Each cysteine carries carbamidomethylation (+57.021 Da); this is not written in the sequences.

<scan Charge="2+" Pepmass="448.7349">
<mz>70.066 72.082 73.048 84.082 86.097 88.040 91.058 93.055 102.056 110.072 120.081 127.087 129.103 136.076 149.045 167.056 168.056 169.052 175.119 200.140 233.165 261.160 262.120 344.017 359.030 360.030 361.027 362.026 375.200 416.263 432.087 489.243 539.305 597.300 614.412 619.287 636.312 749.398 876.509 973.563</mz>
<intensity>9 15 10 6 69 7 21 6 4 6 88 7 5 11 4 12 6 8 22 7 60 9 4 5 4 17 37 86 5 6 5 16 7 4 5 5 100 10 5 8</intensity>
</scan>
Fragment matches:
mz,ion
175.119,y1
375.200,y3
489.243,y4
636.312,y5
749.398,y6
261.160,b2
619.287,y5-17
233.165,a2
262.120,int. FN
86.097,imm L/I
102.056,imm E
120.081,imm F
Interpretation: FIFNAER (secure)
PTMs: none
Calculated mass: 895.4552 Da
Intensity explained: 54%
Bond coverage: 5 of 6
Precursor neutral mass: 895.455 Da
Residues the ladder does not order: A5-E6

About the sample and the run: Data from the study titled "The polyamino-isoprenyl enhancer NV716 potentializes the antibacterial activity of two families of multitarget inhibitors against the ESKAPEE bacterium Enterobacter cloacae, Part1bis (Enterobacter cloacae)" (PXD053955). Species: Enterobacter cloacae. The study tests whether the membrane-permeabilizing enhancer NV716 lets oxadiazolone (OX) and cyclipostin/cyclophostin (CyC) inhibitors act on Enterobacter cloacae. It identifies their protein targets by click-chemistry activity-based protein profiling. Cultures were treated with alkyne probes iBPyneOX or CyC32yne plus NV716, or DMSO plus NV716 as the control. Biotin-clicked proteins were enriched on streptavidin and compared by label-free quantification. Experimental condition: strain: ATCC 23355; material: cell lysate; extract: streptavidin enrichment of click-labelled proteins. Digestion was done with trypsin. What were the spectra measured on? Q Exactive Plus. Peaks come from MaxQuant's processed lists, in which most multiply charged fragments are given as 1+.